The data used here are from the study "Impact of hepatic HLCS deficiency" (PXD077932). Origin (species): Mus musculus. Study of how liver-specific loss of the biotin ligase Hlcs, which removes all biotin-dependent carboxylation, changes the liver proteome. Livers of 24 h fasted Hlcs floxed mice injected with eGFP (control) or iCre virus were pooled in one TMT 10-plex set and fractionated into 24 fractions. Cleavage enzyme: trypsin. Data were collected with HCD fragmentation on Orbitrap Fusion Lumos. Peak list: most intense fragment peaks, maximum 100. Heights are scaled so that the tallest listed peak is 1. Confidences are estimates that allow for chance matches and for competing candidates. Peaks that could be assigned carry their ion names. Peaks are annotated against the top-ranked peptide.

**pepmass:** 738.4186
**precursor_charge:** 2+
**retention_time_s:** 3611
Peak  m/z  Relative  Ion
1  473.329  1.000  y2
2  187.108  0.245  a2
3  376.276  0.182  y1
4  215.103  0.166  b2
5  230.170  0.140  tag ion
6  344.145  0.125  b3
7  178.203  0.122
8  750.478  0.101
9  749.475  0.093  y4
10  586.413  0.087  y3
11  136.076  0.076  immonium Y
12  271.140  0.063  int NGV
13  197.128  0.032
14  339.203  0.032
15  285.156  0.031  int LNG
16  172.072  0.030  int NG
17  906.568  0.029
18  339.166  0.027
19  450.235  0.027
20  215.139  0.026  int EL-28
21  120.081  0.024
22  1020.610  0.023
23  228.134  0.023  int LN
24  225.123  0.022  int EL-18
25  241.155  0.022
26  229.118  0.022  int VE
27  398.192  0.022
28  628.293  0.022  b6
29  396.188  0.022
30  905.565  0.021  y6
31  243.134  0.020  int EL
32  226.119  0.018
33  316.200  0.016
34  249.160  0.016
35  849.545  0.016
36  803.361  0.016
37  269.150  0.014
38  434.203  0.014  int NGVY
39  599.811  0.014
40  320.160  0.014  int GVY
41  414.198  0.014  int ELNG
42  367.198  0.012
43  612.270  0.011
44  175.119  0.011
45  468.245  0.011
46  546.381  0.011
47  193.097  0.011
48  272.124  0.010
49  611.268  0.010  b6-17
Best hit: DVELNGVYIPK(tmt)
Probability correct: 99%
Competing matches: none
PTMs: a TMT 6/10/11-plex tag on K11; Formula: C65[13C]4H111N14[15N]O20; Theoretical neutral mass: 1474.8234 Da; Mass error: -0.5 ppm; Intensity explained: 78%; Backbone bonds with an ion: 8 of 10; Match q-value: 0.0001; Stretches of unproven order: D1-V2, L4-N5